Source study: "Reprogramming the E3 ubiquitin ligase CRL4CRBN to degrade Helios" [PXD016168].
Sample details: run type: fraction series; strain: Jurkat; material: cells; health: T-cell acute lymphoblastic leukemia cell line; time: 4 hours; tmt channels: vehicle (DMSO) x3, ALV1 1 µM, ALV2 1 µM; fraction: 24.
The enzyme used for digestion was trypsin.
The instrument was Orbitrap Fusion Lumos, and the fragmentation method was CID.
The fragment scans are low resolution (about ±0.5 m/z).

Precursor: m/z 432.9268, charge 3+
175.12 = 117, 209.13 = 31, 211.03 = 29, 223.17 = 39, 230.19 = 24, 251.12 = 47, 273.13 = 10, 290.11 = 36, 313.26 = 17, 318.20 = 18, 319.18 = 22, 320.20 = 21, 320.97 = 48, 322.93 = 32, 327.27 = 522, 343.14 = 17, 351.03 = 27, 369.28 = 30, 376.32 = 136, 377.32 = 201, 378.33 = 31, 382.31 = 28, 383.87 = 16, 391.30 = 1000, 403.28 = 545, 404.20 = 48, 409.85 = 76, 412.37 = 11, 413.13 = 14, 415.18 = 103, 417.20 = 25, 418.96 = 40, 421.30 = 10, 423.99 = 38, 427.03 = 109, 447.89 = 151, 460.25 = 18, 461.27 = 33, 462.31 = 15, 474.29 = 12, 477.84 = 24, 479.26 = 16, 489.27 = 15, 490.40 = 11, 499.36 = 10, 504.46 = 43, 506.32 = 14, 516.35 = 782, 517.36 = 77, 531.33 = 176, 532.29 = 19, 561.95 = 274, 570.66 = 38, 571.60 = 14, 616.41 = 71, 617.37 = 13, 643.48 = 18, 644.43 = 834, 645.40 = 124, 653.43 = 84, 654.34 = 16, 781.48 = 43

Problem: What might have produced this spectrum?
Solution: [TMT6plex]-IMGIHIIDR
P(correct): 0.99

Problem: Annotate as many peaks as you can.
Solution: 175.12 y1 | 290.11 y2 | 403.28 y3 | 516.35 y4 | 653.43 y5 | 327.27 y5(2+) | 477.84 y8(2+) | 531.33 b3 | 644.43 b4 | 322.93 b4(2+) | 781.48 b5 | 391.30 b5(2+) | 447.89 b6(2+) | 504.46 b7(2+) | 561.95 b8(2+) | 427.03 prec-H2O(3+) | 404.20 y3 13C | 517.36 y4 13C | 532.29 b3 13C | 645.40 b4 13C | 654.34 y5 13C

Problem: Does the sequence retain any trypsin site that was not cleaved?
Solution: None were missed.

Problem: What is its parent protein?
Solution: Nuclear receptor coactivator 1 (NCOA1, Q15788), residues 358 to 366.